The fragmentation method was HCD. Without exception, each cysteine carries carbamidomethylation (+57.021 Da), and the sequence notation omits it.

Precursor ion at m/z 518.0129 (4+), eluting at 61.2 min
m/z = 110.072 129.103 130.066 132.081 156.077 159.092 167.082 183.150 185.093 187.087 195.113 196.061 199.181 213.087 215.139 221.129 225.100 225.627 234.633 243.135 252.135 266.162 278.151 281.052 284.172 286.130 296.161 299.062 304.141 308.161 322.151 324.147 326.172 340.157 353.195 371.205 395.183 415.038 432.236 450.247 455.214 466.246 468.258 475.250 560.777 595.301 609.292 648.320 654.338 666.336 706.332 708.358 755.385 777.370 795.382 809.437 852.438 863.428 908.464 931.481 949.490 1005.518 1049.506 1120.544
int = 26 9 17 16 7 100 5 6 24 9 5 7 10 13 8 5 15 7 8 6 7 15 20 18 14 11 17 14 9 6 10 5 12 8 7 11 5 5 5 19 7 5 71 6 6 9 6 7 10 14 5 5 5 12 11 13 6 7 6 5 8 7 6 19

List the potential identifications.
DPLEATVHWAPPTWPSHK (99%)

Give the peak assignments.
110.072 (imm H), 129.103 (y(1)-18), 159.092 (imm W), 185.093 (a(2)), 195.113 (int PP), 213.087 (b(2)), 215.139 (int LE-28), 225.100 (int SH), 225.627 (y(4)-18^2+), 234.633 (y(4)^2+), 243.135 (int LE), 266.162 (y(2)-18), 278.151 (int PPT-18), 284.172 (y(2)), 296.161 (int PPT), 304.141 (int PSH-18), 308.161 (b(3)-18), 322.151 (int PSH), 324.147 (int HW), 326.172 (b(3)), 353.195 (y(3)-18), 371.205 (y(3)), 395.183 (int HWA), 450.247 (y(4)-18), 455.214 (b(4)), 466.246 (y(8)-18^2+), 468.258 (y(4)), 475.250 (y(8)^2+), 560.777 (b(10)^2+), 654.338 (y(5)), 706.332 (int PTWPSH), 708.358 (b(13)^2+), 755.385 (y(6)), 852.438 (y(7)), 863.428 (b(8)), 931.481 (y(8)-18), 949.490 (y(8)), 1049.506 (b(9)), 1120.544 (b(10))

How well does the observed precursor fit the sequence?
Theory gives m/z 518.0114; the error is then +2.8 ppm.

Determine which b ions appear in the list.
b2, b3, b4, b8, b9, b10 and b13.

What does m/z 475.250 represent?
At m/z 475.250: y(8)^2+, corresponding to the last 8 residues (PPTWPSHK), charge 2+.